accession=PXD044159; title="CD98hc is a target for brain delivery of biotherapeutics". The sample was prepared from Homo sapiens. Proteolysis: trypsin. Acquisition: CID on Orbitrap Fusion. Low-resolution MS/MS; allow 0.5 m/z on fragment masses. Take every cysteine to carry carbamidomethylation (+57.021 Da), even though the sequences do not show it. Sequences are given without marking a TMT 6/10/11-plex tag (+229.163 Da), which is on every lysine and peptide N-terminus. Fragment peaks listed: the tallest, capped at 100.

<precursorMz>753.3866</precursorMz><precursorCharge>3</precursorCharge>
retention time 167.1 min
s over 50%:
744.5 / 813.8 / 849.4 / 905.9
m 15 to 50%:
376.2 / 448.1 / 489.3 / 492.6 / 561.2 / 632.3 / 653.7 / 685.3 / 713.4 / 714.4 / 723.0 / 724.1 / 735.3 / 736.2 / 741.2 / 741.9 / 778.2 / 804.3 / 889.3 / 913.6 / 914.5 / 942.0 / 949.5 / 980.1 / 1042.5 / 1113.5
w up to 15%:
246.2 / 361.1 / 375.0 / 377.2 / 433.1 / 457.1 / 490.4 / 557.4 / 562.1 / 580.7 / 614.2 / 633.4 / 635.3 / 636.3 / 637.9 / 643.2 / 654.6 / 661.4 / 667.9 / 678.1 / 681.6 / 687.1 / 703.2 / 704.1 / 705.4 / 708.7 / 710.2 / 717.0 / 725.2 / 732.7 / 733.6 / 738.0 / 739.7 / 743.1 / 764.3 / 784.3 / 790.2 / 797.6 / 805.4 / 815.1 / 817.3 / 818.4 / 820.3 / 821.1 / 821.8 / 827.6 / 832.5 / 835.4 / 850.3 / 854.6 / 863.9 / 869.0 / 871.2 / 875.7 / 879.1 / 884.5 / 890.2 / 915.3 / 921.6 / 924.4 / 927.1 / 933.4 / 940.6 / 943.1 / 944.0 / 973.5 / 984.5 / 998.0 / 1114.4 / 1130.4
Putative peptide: LEAAVAEAEQQGEAALSDAR, probability 99%
Modified residues: only the fixed ones
Elemental formula: C91[13C]4H157N26[15N]O36
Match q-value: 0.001
Residues the ladder does not order: L1-V5, E7-A8, E13-A14
Assignments:
ion	m/z
y2	246.2
y3	361.1
y4	448.1
y5	561.2
y6	632.3
y8	832.5
y9	889.3
y12^2	637.9
y14^2	738.0
b5	713.4
b8	984.5
b9	1113.5
b14^2	813.8
b15^2	849.4
b16^2	905.9
b19^2	1042.5
b17^2 or y19-H2O^2	949.5
y5+i	562.1
y6+i	633.4
b5+i	714.4
y9+i	890.2
b9+i	1114.4